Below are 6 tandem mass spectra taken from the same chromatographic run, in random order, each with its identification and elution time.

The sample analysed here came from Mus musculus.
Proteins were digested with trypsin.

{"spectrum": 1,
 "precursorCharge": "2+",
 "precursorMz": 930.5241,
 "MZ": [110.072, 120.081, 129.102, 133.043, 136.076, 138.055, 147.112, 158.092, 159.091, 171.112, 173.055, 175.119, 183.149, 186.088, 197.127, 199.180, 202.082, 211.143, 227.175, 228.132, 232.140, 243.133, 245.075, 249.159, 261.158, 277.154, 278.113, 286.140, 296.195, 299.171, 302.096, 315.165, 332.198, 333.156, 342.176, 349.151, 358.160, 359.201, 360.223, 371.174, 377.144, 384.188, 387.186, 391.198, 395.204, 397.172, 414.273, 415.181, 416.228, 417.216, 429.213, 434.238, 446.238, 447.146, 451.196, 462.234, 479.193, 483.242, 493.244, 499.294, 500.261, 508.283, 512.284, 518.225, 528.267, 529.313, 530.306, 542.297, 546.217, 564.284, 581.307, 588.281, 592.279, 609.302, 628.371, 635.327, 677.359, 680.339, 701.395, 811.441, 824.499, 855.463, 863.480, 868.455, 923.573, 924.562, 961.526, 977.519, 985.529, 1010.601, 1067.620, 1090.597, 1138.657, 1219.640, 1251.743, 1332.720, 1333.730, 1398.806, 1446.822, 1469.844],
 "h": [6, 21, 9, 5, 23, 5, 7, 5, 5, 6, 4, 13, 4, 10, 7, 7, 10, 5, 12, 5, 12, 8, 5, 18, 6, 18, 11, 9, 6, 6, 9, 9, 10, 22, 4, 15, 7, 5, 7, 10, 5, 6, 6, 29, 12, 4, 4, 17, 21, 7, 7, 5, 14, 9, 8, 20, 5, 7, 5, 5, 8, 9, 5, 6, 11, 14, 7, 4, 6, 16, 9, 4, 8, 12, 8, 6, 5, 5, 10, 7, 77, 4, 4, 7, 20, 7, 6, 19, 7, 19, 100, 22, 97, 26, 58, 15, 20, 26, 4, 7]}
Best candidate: LYNAFLAGSVPVVLGPSR (firm, 99%)
Fragment matches: 120.081 is Imm-F, 136.076 is Imm-Y, 158.092 is y1-NH3, 171.112 is int. LG, 175.119 is y1, 186.088 is int. NA, 197.127 is int. VP, 249.159 is a2, 261.158 is int. FL, 277.154 is b2, 278.113 is int. YN, 296.195 is int. VPV, 315.165 is int. AGSV, 332.198 is int. AFL, 333.156 is int. NAF, 342.176 is y3-NH3, 349.151 is int. YNA, 359.201 is y3, 391.198 is b3, 416.228 is y4, 434.238 is a4, 446.238 is int. NAFL, 462.234 is b4, 512.284 is y5-NH3, 529.313 is y5, 581.307 is a5, 592.279 is b5-NH3, 609.302 is b5, 628.371 is y6, 824.499 is y8, 923.573 is y9, 1010.601 is y10, 1067.620 is y11, 1138.657 is y12, 1251.743 is y13, 1398.806 is y14, 1469.844 is y15
Retention time: 129.7 min

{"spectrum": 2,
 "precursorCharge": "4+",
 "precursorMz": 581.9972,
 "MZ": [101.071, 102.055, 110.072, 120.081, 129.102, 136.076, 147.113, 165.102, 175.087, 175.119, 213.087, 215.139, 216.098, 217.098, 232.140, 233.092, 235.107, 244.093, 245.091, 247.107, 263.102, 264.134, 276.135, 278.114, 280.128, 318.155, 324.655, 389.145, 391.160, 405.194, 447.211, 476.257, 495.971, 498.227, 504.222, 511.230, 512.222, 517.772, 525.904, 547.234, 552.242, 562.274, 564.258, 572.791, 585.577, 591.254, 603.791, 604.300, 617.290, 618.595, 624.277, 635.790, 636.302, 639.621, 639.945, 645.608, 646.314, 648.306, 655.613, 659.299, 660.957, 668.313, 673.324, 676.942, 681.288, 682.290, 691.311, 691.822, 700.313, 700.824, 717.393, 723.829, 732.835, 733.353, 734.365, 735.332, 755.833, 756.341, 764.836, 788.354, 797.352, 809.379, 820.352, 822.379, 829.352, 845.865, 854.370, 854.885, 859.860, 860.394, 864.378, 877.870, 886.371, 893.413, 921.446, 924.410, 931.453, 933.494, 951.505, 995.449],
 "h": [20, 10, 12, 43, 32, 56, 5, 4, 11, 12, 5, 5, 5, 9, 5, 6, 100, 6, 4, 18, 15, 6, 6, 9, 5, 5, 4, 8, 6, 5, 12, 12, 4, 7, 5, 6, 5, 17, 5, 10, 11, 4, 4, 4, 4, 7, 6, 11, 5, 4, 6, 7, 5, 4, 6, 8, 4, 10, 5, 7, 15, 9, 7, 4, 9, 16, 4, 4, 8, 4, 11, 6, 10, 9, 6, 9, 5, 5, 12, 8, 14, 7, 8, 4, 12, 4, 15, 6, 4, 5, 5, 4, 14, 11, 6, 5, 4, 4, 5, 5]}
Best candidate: DFQYNEEEM[Oxidation]KADKEEM[Oxidation]TR (firm, 99%)
Fragment matches: 101.071 is Imm-Q, 102.055 is Imm-E, 120.081 is Imm-F, 136.076 is Imm-Y, 175.119 is y1, 216.098 is int. NE-CO, 235.107 is a2, 244.093 is int. NE, 245.091 is b2-H2O, 263.102 is b2, 276.135 is int. FQ, 278.114 is int. YN, 391.160 is b3, 405.194 is y6++, 498.227 is y8++, 552.242 is y4, 562.274 is y9++, 591.254 is y14+++, 603.791 is y10-CH4SO++, 617.290 is y5-CH4SO, 635.790 is y10++, 645.608 is y15+++, 668.313 is y11-CH4SO++, 681.288 is y5, 691.311 is y11-H2O++, 700.313 is y11++, 732.835 is y12-CH4SO++, 755.833 is y12-H2O++, 756.341 is y12-H2O++ M+1, 764.836 is y12++, 797.352 is y13-CH4SO++, 809.379 is y6, 820.352 is y13-H2O++, 829.352 is y13++, 877.870 is y14-NH3++, 886.371 is y14++, 924.410 is y7, 931.453 is y8-CH4SO, 995.449 is y8
Retention time: 55.3 min

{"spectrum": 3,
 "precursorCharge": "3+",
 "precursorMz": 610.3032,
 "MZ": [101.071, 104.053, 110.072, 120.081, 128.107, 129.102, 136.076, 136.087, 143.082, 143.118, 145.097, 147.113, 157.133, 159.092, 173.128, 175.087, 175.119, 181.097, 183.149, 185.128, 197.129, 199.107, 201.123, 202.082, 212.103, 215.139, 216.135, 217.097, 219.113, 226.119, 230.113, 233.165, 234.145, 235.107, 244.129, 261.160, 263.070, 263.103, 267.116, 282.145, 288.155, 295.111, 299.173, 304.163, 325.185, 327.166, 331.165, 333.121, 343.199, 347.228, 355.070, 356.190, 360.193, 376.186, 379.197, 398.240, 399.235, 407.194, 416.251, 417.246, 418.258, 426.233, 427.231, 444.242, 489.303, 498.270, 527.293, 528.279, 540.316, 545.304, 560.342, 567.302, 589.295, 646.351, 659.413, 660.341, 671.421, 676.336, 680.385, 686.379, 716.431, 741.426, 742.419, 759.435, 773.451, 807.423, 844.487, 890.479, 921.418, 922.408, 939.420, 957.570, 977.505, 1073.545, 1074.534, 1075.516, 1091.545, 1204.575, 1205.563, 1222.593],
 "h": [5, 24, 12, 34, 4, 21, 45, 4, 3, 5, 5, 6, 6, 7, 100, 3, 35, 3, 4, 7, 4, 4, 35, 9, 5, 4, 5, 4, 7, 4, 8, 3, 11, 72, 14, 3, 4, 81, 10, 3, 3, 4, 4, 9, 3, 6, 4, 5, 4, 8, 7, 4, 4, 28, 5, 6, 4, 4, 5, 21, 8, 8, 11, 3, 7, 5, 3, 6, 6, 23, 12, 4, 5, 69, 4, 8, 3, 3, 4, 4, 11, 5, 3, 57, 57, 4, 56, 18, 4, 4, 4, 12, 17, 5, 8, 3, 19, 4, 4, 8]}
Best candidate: SLSGVYMNSMLTQIER (firm, 99%)
Fragment matches: 101.071 is Imm-Q, 104.053 is Imm-M, 136.076 is Imm-Y, 173.128 is a2, 175.119 is y1, 197.129 is int. LT-H2O, 201.123 is b2, 202.082 is int. NS, 212.103 is int. TQ-H2O, 215.139 is int. LT, 226.119 is int. SGV-H2O, 230.113 is int. TQ, 244.129 is int. SGV, 267.116 is int. YM-CO, 288.155 is b3, 295.111 is int. YM, 304.163 is y2, 325.185 is int. LTQ-H2O, 327.166 is b4-H2O, 333.121 is int. MNS, 343.199 is int. LTQ, 399.235 is y3-H2O, 407.194 is int. SGVY, 416.251 is a5, 417.246 is y3, 426.233 is b5-H2O, 444.242 is b5, 527.293 is y4-H2O, 528.279 is y4-NH3, 545.304 is y4, 589.295 is b6-H2O, 646.351 is y5, 741.426 is y6-H2O, 742.419 is y6-NH3, 759.435 is y6, 890.479 is y7, 921.418 is b9-H2O, 922.408 is b9-NH3, 939.420 is b9, 977.505 is y8, 1073.545 is y9-H2O, 1074.534 is y9-NH3, 1091.545 is y9, 1204.575 is y10-H2O, 1205.563 is y10-NH3, 1222.593 is y10
Looks chimeric with: DFLAGGVAAAISK, charge 2, m/z 610.34; its peaks: 147.113 is y1, 234.145 is y2, 263.103 is b2, 347.228 is y3, 376.186 is b3, 489.303 is y5, 560.342 is y6, 659.413 is y7, 716.431 is y8, 773.451 is y9, 844.487 is y10, 957.570 is y11
Retention time: 121.8 min

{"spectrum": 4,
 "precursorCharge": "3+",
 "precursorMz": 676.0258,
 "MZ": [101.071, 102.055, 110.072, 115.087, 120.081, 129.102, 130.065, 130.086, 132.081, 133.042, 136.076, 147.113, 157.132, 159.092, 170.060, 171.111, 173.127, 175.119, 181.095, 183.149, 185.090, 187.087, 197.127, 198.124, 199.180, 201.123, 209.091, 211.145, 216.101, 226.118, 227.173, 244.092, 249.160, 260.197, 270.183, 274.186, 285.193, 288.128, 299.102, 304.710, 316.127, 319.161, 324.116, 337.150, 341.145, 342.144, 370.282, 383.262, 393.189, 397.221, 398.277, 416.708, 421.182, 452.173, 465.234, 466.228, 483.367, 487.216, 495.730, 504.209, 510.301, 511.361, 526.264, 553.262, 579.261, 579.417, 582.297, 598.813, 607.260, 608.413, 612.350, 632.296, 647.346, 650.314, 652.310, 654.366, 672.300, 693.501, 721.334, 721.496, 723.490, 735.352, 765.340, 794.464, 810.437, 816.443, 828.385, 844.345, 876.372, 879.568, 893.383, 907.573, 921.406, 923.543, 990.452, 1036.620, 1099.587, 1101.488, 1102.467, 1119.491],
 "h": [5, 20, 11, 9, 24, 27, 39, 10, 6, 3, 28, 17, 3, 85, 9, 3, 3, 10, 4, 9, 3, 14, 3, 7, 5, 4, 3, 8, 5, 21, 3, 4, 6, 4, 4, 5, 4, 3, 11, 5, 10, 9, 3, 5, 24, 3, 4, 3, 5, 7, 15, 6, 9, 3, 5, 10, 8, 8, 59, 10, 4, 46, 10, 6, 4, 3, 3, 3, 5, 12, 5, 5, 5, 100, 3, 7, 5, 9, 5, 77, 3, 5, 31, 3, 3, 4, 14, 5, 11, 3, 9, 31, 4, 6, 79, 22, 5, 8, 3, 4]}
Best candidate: KGVILPIWEPQDPSFGDK (firm, 99%)
Fragment matches: 101.071 is Imm-Q, 102.055 is Imm-E, 120.081 is Imm-F, 129.102 is y1-H2O, 130.086 is y1-NH3, 147.113 is y1, 159.092 is Imm-W, 183.149 is int. LP-CO, 185.090 is int. PS, 198.124 is int. PQ-CO, 199.180 is int. IL-CO, 211.145 is int. LP, 226.118 is int. PQ, 227.173 is int. IL, 244.092 is int. QD, 270.183 is int. GVI, 285.193 is b3, 304.710 is b6++, 316.127 is int. WE, 319.161 is y3, 341.145 is int. PQD, 370.282 is a4, 383.262 is int. GVIL, 397.221 is int. PIW, 398.277 is b4, 466.228 is y4, 483.367 is a5, 487.216 is y9-NH3++, 495.730 is y9++, 504.209 is int. PSFGD, 510.301 is b9-NH3++, 511.361 is b5, 526.264 is int. PIWE, 553.262 is y5, 608.413 is b6, 650.314 is y6, 672.300 is int. PQDPSF, 693.501 is a7, 721.496 is b7, 765.340 is y7, 876.372 is y8-NH3, 907.573 is b8, 990.452 is y9, 1036.620 is b9, 1101.488 is y10-H2O, 1102.467 is y10-NH3, 1119.491 is y10
Retention time: 117.1 min

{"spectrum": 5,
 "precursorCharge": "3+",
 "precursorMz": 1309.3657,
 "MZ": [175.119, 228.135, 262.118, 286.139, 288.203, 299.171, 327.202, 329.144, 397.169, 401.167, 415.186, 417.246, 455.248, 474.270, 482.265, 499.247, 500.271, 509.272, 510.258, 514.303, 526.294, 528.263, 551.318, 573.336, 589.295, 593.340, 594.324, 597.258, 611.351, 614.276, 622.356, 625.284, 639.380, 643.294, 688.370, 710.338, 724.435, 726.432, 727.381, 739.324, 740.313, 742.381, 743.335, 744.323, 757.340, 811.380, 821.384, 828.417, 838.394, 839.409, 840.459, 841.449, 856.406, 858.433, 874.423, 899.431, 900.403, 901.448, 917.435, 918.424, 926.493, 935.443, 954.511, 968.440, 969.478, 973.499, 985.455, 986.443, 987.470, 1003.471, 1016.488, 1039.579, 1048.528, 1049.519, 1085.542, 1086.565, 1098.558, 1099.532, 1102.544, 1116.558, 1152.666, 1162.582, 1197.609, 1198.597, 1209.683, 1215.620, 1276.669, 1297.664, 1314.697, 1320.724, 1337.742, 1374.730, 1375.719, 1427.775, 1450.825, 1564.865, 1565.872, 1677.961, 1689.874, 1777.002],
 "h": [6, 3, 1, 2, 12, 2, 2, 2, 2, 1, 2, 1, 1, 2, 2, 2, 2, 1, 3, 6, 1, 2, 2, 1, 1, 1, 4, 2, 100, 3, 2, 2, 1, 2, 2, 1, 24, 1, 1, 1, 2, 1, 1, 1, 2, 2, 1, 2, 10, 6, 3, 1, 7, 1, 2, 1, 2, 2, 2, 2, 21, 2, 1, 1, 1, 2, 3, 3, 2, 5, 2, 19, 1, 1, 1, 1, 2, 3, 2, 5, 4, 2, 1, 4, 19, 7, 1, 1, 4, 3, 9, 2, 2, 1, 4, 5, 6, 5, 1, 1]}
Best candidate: ELDGIDNVFLVVLNFGESSTVLNLQGIISDLPPELR (firm, 99%)
Fragment matches: 175.119 is y1, 228.135 is int. LN, 262.118 is int. NF, 286.139 is int. LDG, 288.203 is y2, 299.171 is int. LQG, 327.202 is int. VLN, 329.144 is int. DNV, 397.169 is b4-H2O, 401.167 is int. DGID, 415.186 is b4, 417.246 is y3, 474.270 is int. NVFL, 500.271 is a5, 510.258 is b5-H2O, 514.303 is y4, 528.263 is b5, 593.340 is y5-H2O, 594.324 is y5-NH3, 611.351 is y5, 625.284 is b6-H2O, 643.294 is b6, 724.435 is y6, 739.324 is b7-H2O, 740.313 is b7-NH3, 757.340 is b7, 838.394 is b8-H2O, 856.406 is b8, 926.493 is y8, 985.455 is b9-H2O, 986.443 is b9-NH3, 1003.471 is b9, 1039.579 is y9, 1099.532 is b10-NH3, 1116.558 is b10, 1152.666 is y10, 1197.609 is b11-H2O, 1198.597 is b11-NH3, 1209.683 is y11, 1215.620 is b11, 1297.664 is b12-NH3, 1314.697 is b12, 1320.724 is y12-NH3, 1337.742 is y12, 1427.775 is b13, 1450.825 is y13, 1564.865 is y14, 1565.872 is y14 M+1, 1677.961 is y15
Retention time: 153.8 min

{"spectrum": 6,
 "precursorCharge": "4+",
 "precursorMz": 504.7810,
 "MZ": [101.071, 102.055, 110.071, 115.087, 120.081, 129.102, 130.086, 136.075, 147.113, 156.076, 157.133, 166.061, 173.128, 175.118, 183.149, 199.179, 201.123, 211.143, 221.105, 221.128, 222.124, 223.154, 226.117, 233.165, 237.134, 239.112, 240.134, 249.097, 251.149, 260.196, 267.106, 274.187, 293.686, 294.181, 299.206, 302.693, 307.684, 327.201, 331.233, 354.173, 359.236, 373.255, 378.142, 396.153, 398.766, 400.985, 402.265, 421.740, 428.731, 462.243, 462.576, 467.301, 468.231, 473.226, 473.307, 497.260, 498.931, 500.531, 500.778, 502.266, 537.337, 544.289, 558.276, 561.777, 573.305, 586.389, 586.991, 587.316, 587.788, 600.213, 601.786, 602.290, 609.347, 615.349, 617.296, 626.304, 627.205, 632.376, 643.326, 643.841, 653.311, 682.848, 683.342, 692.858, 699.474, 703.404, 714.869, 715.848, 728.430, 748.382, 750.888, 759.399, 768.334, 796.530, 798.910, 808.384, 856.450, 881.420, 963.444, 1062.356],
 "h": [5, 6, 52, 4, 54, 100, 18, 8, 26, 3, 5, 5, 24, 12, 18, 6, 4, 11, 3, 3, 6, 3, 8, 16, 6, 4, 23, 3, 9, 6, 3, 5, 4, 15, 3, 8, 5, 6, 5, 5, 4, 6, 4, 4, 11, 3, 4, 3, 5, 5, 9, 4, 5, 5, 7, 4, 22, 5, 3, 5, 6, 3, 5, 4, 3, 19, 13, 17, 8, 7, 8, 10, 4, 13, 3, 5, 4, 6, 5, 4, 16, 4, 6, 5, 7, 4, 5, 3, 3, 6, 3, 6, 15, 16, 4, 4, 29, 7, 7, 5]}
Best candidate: EKPQQHSFTHPLLAAALK (firm, 99%)
Fragment matches: 101.071 is Imm-Q, 102.055 is a1, 110.071 is Imm-H, 120.081 is Imm-F, 129.102 is y1-H2O, 130.086 is y1-NH3, 147.113 is y1, 240.134 is b2-H2O, 260.196 is y2, 327.201 is a3, 331.233 is y3, 398.766 is y8++, 402.265 is y4, 467.301 is y9++, 473.307 is y5, 500.531 is parent-NH3++++, 500.778 is parent-NH3++++ M+1, 537.337 is int. PLLAAA, 586.389 is y6, 586.991 is y16+++, 601.786 is b10-H2O++, 602.290 is b10-NH3++, 699.474 is y7, 703.404 is y13++, 748.382 is b6, 796.530 is y8, 798.910 is b14-H2O++
Retention time: 71.7 min